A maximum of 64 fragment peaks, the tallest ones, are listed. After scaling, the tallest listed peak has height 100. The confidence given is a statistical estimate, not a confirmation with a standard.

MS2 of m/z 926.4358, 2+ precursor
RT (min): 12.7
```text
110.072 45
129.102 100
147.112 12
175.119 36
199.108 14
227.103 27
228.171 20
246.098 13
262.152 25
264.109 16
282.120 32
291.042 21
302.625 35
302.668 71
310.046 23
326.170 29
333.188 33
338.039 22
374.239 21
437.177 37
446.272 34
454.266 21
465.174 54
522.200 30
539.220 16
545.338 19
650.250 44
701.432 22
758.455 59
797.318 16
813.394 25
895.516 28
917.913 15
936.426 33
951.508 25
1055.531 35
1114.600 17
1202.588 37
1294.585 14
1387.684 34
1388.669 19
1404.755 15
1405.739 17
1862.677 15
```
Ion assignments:
  110.072 H immonium
  175.119 y1
  262.152 y2
  333.188 y3
  437.177 a4
  446.272 y4
  465.174 b4
  522.200 b5
  545.338 y5
  650.250 b6
  701.432 y7
  758.455 y8
  797.318 b7
  813.394 y15^2
  895.516 y9
  917.913 prec-NH3^2
  1055.531 y10
  1202.588 y11
  1387.684 y13
Top candidate: [Gln->pyro-Glu]-QDTHGQFC[Carbamidomethyl]HGGVVLASR, almost certain, 99%
PTMs: cyclisation to pyroglutamate on the N-terminus and carbamidomethylation on C8
Explained intensity: 49%
Protein match: Vacuolar ATP synthase subunit E (LOC100841638, A0A0Q3GCU2)
Taxon: Brachypodium distachyon

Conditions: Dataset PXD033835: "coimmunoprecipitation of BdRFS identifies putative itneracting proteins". Sample: Brachypodium distachyon. Sample conditions: material: leaf; health: healthy; extract: co-immunoprecipitation eluate, in-gel trypsin digest. The digest was prepared with trypsin. Data were collected with HCD fragmentation on Q Exactive HF.